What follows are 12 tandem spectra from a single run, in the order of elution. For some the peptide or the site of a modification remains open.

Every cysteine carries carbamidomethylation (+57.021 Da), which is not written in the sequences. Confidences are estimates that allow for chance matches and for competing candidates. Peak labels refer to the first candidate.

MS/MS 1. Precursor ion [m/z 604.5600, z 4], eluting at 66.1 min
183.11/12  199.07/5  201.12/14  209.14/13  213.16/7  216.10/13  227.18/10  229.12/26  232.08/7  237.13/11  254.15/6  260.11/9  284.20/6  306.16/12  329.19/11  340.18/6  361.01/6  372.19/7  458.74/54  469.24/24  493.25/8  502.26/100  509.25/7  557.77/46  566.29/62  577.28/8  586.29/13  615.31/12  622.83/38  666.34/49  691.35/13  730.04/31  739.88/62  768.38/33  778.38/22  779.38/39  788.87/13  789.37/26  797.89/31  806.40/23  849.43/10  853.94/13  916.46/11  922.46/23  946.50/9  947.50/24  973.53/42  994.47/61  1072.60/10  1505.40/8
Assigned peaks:
y10^2	502.26
y11^2	566.29
y14^2	739.88
y9^2	458.74
y13^2	666.34
y11-17^2	557.77
y12^2	622.83
b2	229.12
b8^2	469.24
y17^2	922.46
a2	201.12
b6-18	691.35
y16^2	853.94
int SQ	216.10
b10^2	586.29
y9^3	306.16
y17^3	615.31
y3	329.19
y10-18^2	493.25
b10-18^2	577.28
Best match: LDSQKHIDFSLQSPYGGGRPGR
Estimated confidence: probable, 90%
Modified residues: none; Molecular formula: C105H163N33O33

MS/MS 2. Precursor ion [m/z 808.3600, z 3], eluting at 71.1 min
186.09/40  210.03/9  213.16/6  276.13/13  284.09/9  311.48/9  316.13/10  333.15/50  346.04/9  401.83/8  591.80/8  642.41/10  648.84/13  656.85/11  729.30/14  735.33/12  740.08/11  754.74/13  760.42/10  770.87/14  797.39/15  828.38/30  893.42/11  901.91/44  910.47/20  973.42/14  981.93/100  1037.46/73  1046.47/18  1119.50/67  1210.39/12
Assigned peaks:
y16^2	981.93
y17-17^2	1037.46
y18^2	1119.50
b3	333.15
y15^2	901.91
b2	186.09
y14^2	828.38
y7	910.47
y6	797.39
y16-17^2	973.42
y13^2	770.87
int FQ	276.13
y11^2	648.84
b3-17	316.13
Best match: NAFQCFDEDNSGKLNEEHLR
Estimated confidence: probable, 90%
Modified residues: only the fixed ones; Molecular formula: C101H151N31O37S

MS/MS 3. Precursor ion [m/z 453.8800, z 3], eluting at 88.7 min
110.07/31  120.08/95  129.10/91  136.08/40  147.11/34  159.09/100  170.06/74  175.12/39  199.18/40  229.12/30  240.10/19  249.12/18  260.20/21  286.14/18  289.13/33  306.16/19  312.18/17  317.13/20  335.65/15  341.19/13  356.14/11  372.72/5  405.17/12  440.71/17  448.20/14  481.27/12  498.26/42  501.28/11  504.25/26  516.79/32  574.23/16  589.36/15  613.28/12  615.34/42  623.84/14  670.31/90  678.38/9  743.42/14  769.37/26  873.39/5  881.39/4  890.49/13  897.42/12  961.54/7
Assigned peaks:
imm W	159.09
imm F	120.08
y5	670.31
y3	498.26
y1	175.12
imm H	110.07
y6	769.37
a2	306.16
y7-17^2	440.71
y2	312.18
b4-17	574.23
y5^2	335.65
parent-17^3	448.20
y4	613.28
int FEQ	405.17
Best match: WFEQVGDWHR
Estimated confidence: confident, 99%
Modified residues: none; Molecular formula: C64H82N18O16

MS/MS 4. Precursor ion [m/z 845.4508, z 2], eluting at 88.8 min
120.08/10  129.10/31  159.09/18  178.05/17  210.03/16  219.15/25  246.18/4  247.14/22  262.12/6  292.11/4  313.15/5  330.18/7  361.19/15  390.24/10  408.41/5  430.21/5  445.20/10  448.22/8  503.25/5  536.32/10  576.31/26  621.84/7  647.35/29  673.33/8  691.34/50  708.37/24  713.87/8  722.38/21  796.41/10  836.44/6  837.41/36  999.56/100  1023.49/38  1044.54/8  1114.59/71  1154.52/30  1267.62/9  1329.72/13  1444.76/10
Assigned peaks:
y10	999.56
b11	1114.59
b6	691.34
y1-18	129.10
y6	647.35
b5	576.31
a2	219.15
b2	247.14
y14^2	722.38
imm W	159.09
b3	361.19
y13	1329.72
int NSKD	445.20
y4	390.24
imm F	120.08
b6-18	673.33
b4	448.22
int NSK	330.18
y12^2	621.84
int FN	262.12
parent-18^2	836.44
b8^2	430.21
y2	246.18
Best match: VFNSKDPAAIAWGSVK
Estimated confidence: confident, 99%
Modified residues: none; Molecular formula: C78H120N20O22

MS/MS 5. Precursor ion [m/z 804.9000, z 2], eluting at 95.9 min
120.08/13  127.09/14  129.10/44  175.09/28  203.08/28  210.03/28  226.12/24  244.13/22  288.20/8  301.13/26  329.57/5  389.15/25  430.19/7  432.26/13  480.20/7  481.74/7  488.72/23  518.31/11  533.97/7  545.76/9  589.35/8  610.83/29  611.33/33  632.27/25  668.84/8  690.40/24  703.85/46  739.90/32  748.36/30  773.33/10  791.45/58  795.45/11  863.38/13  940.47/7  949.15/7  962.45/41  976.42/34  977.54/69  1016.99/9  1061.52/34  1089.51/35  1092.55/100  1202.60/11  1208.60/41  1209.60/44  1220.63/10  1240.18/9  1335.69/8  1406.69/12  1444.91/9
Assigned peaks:
y9	1092.55
y7	791.45
y12^2	703.85
y10^2 M+1	611.33
y10^2	610.83
b2	203.08
a2	175.09
b4	389.15
b6	632.27
y6	690.40
y12	1406.69
y4	518.31
y10	1220.63
y11	1335.69
y2	288.20
y5	589.35
Best match: AMADKDWTTAVMLR
Estimated confidence: confident, 99%
Modified residues: none; Molecular formula: C69H113N19O21S2

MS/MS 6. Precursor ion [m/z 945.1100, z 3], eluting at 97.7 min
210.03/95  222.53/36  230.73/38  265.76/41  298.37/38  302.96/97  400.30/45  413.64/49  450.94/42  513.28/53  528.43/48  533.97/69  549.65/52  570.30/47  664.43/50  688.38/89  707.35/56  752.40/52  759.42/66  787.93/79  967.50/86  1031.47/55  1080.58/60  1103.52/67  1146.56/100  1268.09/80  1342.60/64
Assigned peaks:
y9	967.50
y10	1080.58
y7	707.35
y5	513.28
y6	570.30
Best match: IGEDQSAEDAEDGPPELLFIHGGHTAK
Estimated confidence: possible, 60%

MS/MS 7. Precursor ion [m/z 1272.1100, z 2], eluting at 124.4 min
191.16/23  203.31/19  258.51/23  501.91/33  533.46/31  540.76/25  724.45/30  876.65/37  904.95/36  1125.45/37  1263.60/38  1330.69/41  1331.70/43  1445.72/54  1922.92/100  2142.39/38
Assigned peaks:
y16	1922.92
y12	1445.72
y11	1330.69
parent-17^2	1263.60
y15^2	904.95
Best match: SVGMFVNFTDDSYRPTYTTTLK
Estimated confidence: possible, 60%

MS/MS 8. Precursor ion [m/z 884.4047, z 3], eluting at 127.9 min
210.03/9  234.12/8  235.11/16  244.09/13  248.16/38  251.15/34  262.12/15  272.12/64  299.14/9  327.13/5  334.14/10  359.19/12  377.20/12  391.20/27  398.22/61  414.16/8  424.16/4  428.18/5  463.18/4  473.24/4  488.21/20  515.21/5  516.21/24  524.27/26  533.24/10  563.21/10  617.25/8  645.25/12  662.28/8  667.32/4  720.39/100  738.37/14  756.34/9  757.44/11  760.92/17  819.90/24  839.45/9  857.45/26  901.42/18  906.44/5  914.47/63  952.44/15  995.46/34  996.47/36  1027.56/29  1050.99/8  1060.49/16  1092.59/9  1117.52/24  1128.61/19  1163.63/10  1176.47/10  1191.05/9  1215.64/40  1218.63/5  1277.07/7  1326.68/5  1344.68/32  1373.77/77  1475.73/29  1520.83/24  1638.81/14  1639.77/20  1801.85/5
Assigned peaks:
y6	720.39
b3	272.12
y8	914.47
y11	1215.64
y2	248.16
y17^2	995.46
y12	1344.68
y13	1475.73
y9	1027.56
y4	524.27
y7	857.45
b5-17	516.21
y14^2	819.90
y10	1128.61
y15^2	901.42
int FN	262.12
y13^2	738.37
int NE	244.09
b6-17	645.25
y3	377.20
y3-18	359.19
b5	533.24
b10	1176.47
int YY-28	299.14
y7-18	839.45
y18-18^2	1050.99
b6	662.28
int FN-28	234.12
int TYY	428.18
int STYY	515.21
y15	1801.85
y12-18	1326.68
int YY	327.13
int YME	424.16
int PVFE	473.24
Best match: VGDFNESTYYMESTLGHPVFETK
Estimated confidence: confident, 99%
Modified residues: none; Molecular formula: C119H171N27O40S

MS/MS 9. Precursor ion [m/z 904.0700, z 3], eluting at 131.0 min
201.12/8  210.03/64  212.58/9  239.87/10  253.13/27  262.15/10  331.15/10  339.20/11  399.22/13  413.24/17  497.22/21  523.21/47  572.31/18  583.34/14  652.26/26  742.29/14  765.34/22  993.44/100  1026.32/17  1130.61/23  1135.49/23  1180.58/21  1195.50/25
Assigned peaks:
y8	993.44
y4	523.21
y5	652.26
y10	1195.50
y6	765.34
y8^2	497.22
int LDAL	413.24
b4	399.22
Best match: VLDALLAACETNDESDPMIESCEK
Estimated confidence: probable, 90%
Modified residues: only the fixed ones; Molecular formula: C110H180N28O45S3

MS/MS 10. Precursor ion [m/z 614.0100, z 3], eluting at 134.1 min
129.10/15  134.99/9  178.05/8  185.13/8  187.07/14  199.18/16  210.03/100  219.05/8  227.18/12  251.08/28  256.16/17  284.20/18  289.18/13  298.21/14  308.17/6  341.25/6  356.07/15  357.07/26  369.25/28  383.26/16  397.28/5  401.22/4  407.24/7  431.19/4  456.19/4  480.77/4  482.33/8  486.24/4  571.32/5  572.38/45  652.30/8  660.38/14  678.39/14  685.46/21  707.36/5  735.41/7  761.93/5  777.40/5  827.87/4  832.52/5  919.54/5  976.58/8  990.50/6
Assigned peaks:
y6	572.38
int LLAA	369.25
y7	685.46
int LGL	284.20
int LAA	256.16
y1-18	129.10
b7-18	660.38
int LLA	298.21
b7	678.39
y3	289.18
y10	976.58
b8	735.41
b4	407.24
b11-18	990.50
b3	308.17
y8	832.52
int LGLL	397.28
Best match: GLHVATVGEGSFLGLLAAK
Estimated confidence: probable, 90%
Modified residues: none; Molecular formula: C84H138N22O24

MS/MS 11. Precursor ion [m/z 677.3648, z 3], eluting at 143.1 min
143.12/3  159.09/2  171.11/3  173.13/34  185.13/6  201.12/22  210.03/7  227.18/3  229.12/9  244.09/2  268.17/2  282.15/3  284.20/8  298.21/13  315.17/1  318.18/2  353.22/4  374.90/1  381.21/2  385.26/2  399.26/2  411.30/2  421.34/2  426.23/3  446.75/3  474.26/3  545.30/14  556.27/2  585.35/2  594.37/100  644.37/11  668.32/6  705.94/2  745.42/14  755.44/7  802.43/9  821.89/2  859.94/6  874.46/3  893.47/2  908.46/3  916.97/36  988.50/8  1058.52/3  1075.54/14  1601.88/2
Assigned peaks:
a2	201.12
y7	745.42
y5	545.30
y10	1075.54
y6	644.37
b2	229.12
y9	988.50
y8	874.46
b3-18	282.15
y10-17	1058.52
y4	474.26
b4-18	381.21
int LSN	315.17
Best match: EVAVSLATALSNETVAEVAR
Estimated confidence: probable, 90%
Modified residues: none; Molecular formula: C86H148N24O32

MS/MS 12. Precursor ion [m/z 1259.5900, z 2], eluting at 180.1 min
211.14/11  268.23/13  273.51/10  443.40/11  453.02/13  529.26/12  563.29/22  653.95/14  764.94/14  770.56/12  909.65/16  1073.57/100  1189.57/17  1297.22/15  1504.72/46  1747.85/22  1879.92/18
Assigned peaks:
y10	1073.57
y15	1504.72
y5	563.29
y17	1747.85
int PL	211.14
Best match: WENPLMGWSGTADPLSNVGMDLK
Estimated confidence: possible, 60%

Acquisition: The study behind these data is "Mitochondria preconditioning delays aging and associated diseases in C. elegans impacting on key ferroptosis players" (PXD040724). Sample: Caenorhabditis elegans. Recorded for this sample: material: whole worms; extract: tryptic digest of worm lysate. The protein sample was treated with trypsin for digestion. Instrument: Q Exactive.